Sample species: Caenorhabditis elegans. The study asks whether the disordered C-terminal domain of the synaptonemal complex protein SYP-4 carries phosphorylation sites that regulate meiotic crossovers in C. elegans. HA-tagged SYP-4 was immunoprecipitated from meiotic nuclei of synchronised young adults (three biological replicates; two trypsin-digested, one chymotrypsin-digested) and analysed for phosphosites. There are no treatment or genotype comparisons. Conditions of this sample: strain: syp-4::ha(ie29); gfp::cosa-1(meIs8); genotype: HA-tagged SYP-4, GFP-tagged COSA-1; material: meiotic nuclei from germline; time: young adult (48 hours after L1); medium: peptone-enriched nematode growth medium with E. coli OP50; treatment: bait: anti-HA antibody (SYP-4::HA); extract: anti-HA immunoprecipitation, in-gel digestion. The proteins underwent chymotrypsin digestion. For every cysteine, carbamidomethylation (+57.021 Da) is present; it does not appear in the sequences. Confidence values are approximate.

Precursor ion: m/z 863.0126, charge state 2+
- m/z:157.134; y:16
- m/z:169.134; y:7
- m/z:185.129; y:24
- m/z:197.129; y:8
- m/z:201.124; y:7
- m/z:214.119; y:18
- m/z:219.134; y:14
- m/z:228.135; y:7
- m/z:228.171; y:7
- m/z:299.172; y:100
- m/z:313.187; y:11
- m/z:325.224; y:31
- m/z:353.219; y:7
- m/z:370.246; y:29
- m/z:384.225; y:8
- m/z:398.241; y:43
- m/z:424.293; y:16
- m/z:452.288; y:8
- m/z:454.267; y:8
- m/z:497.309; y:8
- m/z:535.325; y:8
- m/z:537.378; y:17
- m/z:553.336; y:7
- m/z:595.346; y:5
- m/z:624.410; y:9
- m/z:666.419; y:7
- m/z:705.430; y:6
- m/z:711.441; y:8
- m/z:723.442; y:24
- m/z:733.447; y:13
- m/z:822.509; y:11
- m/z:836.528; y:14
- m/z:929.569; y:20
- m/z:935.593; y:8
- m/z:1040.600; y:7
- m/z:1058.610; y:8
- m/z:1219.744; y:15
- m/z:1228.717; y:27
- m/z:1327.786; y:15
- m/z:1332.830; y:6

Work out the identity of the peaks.
a2	157.134
int PV-28	169.134
b2	185.129
int PV	197.129
y2-18	201.124
int NV	214.119
y2	219.134
int IN	228.135
int VK	228.171
b3	299.172
int NVV	313.187
int PVK	325.224
a4	370.246
b4	398.241
int PVKV	424.293
int EPVK	454.267
b5	497.309
int PVKVI	537.378
int PVKVIS	624.410
y7	733.447
y9	929.569
y10-18	1040.600
y10	1058.610
b12	1219.744
y12	1228.717
y13	1327.786
b13	1332.830

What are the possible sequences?
AINVVGIEPVKVISSSL (99%)

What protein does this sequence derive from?
Ig-like domain-containing protein (zig-9, Q95Y79), residues 148 to 164.

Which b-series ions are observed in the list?
b2, b3, b4, b5, b12 and b13.